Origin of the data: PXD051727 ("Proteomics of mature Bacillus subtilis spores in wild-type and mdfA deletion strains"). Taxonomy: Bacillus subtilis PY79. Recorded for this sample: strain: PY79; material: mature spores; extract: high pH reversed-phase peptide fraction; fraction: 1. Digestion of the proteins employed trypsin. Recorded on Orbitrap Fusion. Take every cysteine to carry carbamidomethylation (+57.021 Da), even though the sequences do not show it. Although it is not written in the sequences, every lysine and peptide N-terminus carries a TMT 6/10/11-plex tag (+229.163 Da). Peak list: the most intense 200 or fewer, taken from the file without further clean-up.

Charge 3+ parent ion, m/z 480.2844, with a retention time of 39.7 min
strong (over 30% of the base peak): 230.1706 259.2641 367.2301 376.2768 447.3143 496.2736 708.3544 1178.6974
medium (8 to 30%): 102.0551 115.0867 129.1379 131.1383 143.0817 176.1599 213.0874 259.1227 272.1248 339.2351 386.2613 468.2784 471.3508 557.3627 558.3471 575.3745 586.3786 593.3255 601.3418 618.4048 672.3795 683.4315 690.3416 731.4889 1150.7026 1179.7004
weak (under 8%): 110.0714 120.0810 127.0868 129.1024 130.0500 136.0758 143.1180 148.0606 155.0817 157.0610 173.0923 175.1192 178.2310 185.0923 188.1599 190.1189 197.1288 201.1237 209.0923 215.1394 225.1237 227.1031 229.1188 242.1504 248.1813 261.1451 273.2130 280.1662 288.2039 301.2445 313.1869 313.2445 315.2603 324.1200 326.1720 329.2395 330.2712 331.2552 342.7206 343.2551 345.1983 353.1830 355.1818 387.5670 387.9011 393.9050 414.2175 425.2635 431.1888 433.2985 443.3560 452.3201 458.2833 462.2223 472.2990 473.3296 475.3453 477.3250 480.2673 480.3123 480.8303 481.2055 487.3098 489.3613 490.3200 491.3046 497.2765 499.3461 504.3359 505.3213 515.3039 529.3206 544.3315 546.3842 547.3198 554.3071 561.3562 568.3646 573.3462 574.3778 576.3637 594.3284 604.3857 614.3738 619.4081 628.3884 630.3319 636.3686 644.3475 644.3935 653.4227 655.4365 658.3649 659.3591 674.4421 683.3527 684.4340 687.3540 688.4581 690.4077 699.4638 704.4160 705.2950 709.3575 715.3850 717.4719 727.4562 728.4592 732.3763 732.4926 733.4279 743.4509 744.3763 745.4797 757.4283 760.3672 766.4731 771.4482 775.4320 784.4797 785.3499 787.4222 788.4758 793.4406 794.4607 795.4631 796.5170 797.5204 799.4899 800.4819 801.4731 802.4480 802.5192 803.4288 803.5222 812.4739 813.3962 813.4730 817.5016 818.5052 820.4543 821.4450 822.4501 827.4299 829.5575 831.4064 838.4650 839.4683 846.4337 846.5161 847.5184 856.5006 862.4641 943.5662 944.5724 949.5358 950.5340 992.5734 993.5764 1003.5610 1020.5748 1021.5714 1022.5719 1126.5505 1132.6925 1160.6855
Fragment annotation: 148.0606 -> y1 +E, 261.1451 -> y2 +I, 618.4048 -> y3 +K, 731.4889 -> y4 +L, 846.5161 -> y5 +D, 943.5662 -> y6 +P, 367.2301 -> b1 +H, 496.2736 -> b2 +E, 593.3255 -> b3 +P, 708.3544 -> b4 +D, 821.4450 -> b5 +L, 1178.6974 -> b6 +K, 130.0500 -> y1-18, 690.3416 -> b4-18, 803.4288 -> b5-18, 1160.6855 -> b6-18, 339.2351 -> a1, 468.2784 -> a2, 793.4406 -> a5, 1150.7026 -> a6, 326.1720 -> internal PDL, 586.3786 -> internal DLK, 683.4315 -> internal PDLK, 699.4638 -> internal DLKI, 796.5170 -> internal PDLKI, 102.0551 -> E immonium, 110.0714 -> H immonium, 230.1706 -> tag ion, 129.1379 -> reporter, 131.1383 -> reporter, 497.2765 -> b2 iso1, 594.3284 -> b3 iso1, 619.4081 -> y3 iso1, 684.4340 -> internal PDLK iso1, 709.3575 -> b4 iso1, 732.4926 -> y4 iso1, 797.5204 -> internal PDLKI iso1, 822.4501 -> b5 iso1, 847.5184 -> y5 iso1, 944.5724 -> y6 iso1, 1179.7004 -> b6 iso1
Top hit: HEPDLKIE
How sure: 90%
PTMs: only the fixed ones; Mass error: +5.6 ppm; Explained intensity: 49%; Protein match: Spore coat protein B (cotB, P07789); Measured neutral mass: 1437.831 Da; Specificity: one end was not made by the enzyme; Order taken from the database: none